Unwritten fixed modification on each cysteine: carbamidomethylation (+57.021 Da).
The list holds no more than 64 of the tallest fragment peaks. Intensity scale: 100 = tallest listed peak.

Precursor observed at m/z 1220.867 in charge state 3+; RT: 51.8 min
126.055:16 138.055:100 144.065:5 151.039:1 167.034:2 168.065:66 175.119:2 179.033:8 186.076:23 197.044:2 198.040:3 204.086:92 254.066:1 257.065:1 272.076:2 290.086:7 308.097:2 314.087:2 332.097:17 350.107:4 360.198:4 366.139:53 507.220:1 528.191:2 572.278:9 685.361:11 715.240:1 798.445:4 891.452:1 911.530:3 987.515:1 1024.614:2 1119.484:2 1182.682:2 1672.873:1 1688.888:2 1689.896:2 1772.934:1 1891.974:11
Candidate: YTGN[+1970.6985]ASALLILPDQGR selected as M+1
Match confidence: 0.90
Monoisotopic mass: 3658.5878 Da; Source protein: Serine protease inhibitor A3K (Serpina3k, P07759)
Explained peaks: {"HexNAc fragment oxonium": 138.055, "HexNAc fragment oxonium": 144.065, "HexNAc-2H2O oxonium": 168.065, "y1": 175.119, "HexNAc-H2O oxonium": 186.076, "HexNAc oxonium": 204.086, "NeuGc-H2O oxonium": 290.086, "NeuGc oxonium": 308.097, "y3": 360.198, "HexHexNAc oxonium": 366.139, "b5": 507.220, "Hex2HexNAc oxonium": 528.191, "y5": 572.278, "y6": 685.361, "y7": 798.445, "b9": 891.452, "y8": 911.530, "b10-NH3": 987.515, "y9": 1024.614, "y11": 1182.682, "Y0": 1688.888, "Y0 13C": 1689.896, "Y1": 1891.974}

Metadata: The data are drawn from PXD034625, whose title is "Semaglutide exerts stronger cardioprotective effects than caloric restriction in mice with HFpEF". The sample under study is from Mus musculus. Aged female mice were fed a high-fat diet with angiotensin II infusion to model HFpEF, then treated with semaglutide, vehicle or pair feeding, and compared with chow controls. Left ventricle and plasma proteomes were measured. Experimental condition: material: blood plasma. Protease used: trypsin. Fragmented using HCD.